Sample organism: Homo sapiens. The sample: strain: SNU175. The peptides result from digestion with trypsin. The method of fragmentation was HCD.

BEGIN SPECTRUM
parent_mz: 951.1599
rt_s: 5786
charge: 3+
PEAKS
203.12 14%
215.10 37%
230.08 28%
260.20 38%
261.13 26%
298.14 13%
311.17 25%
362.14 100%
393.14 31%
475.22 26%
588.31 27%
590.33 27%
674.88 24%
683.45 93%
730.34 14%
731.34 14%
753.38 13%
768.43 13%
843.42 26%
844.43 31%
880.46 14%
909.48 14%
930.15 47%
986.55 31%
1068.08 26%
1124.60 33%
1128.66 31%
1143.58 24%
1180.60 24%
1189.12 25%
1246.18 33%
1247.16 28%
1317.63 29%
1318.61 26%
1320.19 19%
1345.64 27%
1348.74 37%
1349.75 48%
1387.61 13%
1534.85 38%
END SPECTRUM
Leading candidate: DVM[+15.9949]LENYSHLVSVGYDTTKPNVIIK
Confidence: 0.90
Competing matches: none found
Modified residues: oxidation on M3; Chemical formula: C127H203N31O41S; Precursor error: +3.7 ppm; Bond coverage: 9 of 24; Stretches of unproven order: D1-V2, N6-V11, S12-V13, G14-Y15, D16-K19, P20-I23, I24-K25
Marked peaks: y2 = 260.20, y6 = 683.45, y10 = 1128.66, y12 = 1348.74, y12++ = 674.88, y14 = 1534.85, y20++ = 1124.60, y21++ = 1189.12, b2 = 215.10, b3 = 362.14, b4 = 475.22, b11 = 1317.63, y21-NH3++ = 1180.60, b3-CH4SO = 298.14, b12-NH3 = 1387.61, int. M[+15.9949]L = 261.13, int. PNV = 311.17, y12 isotope = 1349.75